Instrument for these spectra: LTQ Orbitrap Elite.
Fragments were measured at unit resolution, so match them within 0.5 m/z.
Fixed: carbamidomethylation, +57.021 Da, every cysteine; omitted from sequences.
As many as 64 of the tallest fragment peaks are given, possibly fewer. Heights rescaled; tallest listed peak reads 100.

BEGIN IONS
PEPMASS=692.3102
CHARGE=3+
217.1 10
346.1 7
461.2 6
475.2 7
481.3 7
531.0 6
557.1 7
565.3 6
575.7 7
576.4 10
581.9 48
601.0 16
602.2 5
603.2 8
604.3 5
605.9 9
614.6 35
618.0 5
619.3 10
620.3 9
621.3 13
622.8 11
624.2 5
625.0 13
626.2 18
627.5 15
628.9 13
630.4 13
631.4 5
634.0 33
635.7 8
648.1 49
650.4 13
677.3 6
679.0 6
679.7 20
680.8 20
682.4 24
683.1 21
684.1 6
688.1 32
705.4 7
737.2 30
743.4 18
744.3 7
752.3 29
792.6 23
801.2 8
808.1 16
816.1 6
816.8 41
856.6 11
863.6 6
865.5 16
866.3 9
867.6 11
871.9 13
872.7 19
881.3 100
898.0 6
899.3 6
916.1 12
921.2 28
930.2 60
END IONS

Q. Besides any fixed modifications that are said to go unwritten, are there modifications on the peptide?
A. Yes. The peptide carries the following: phosphorylation on S9.

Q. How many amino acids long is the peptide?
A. 18 residues long.

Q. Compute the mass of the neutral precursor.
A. M = (m/z − 1.00728) × 3 = 2073.909 Da.

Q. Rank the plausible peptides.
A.
1. SEEEQSSAS(ph)VKKDETNVK (prob. 0.85)
2. SEEEQS(ph)SASVKKDETNVK (prob. 0.10)

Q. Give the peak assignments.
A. b2 = 217.1; b3 = 346.1; y4 = 461.2; b4 = 475.2; y8^2 = 481.3; y9^2 = 531.0; y10-98^2 = 565.3; y11-98^2 = 601.0; b5 = 603.2; y10^2 = 614.6; y13-98^2 = 688.1; y6 = 705.4; y13^2 = 737.2; b13^2 = 743.4; y14^2 = 801.2; b14^2 = 808.1; y15-98^2 = 816.8; y15^2 = 865.5; y16-98^2 = 881.3; y16^2 = 930.2